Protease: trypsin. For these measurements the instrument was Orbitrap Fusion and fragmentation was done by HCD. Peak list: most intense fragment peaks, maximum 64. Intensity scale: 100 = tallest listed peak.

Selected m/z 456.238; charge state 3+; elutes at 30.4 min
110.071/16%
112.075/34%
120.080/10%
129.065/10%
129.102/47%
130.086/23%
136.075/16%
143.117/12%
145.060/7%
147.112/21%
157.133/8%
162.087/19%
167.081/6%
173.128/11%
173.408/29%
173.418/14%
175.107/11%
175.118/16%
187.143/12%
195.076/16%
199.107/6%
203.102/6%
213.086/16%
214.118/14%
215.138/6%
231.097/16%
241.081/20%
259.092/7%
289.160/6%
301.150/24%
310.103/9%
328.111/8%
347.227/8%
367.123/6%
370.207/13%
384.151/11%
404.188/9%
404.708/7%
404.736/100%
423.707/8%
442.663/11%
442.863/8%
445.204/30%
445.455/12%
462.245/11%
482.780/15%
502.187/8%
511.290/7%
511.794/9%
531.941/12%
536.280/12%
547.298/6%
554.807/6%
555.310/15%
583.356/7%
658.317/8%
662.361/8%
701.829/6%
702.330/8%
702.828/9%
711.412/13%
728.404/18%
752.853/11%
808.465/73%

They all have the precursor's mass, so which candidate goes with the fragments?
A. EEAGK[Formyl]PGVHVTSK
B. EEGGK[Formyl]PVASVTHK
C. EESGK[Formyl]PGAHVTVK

Which one? C, EESGK[Formyl]PGAHVTVK.

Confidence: probable
Peaks accounted for: y1 147.112 | y3 347.227 | y5 583.356 | y7 711.412 | y8 808.465 | y8++ 404.736 | y9++ 482.780 | y10++ 511.290 | y11++ 554.807 | y11+++ 370.207 | b2 259.092 | y1-H2O 129.102 | y1-NH3 130.086 | y4-NH3++ 215.138 | b2-H2O 241.081 | b3-H2O 328.111 | a2 231.097 | internal SGK[Formyl] 301.150 | internal PGAHV 462.245 | Imm-H 110.071